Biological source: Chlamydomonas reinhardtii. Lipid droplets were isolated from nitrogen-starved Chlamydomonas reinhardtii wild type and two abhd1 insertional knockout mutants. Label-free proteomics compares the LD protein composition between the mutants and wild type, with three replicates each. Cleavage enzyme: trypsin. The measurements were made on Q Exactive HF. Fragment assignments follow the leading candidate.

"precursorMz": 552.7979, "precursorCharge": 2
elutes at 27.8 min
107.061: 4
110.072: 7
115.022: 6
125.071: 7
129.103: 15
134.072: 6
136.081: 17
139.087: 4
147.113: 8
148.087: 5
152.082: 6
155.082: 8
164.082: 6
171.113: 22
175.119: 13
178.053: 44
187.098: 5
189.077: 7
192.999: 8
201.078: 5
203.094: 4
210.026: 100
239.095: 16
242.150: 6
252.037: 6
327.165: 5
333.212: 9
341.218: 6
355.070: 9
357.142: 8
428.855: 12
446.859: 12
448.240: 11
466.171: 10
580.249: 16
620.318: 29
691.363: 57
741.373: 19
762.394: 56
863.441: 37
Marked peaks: 691.363 y7, 762.394 y8, 863.441 y9, 620.318 y6, 171.113 b2, 129.103 y1-H2O, 448.240 y4, 333.212 y3, 147.113 y1, 242.150 b3
Candidate: LGATAATADSVK (prob. 0.99)
Elemental formula: C46H81N13O18 | Error: -0.9 ppm | Explained intensity: 40% | Cleavages seen: 8 of 11 | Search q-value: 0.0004